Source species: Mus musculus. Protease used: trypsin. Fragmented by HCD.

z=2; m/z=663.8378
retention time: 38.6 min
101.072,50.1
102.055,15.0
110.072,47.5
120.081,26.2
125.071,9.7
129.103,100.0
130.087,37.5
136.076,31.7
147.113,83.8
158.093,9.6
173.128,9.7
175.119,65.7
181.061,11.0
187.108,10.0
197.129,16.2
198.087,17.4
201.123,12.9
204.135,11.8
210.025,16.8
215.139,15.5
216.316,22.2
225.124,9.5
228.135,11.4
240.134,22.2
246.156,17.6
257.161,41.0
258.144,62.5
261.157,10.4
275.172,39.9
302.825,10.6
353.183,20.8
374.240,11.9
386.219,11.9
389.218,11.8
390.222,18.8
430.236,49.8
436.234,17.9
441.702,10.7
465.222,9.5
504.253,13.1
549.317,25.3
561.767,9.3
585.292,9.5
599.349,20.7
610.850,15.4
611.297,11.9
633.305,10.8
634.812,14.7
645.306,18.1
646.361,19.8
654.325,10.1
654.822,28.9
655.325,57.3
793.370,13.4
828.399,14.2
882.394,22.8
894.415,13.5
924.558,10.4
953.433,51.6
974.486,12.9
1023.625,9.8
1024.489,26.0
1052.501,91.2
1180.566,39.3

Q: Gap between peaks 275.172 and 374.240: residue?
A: Measured gap 99.068 versus residue mass 99.068: a match to valine (V).

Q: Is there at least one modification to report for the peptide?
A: Yes. Present: cyclisation to pyroglutamate on the N-terminus.

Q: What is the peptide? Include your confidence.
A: (-17.03)-QLQDEREAVQK
Confidence: high, 99%

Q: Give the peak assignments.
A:
- immonium Q, 101.072
- immonium E, 102.055
- y_1-H2O, 129.103
- y_1-NH3, 130.087
- y_1, 147.113
- a_2, 197.129
- b_2, 225.124
- int VQ, 228.135
- y_2-H2O, 257.161
- y_2-NH3, 258.144
- y_2, 275.172
- b_3, 353.183
- y_3, 374.240
- y_7^2+, 430.236
- b_7^2+, 441.702
- prec-NH3^2+, 655.325
- b_7, 882.394
- b_8, 953.433
- y_8, 974.486
- b_9, 1052.501
- b_10, 1180.566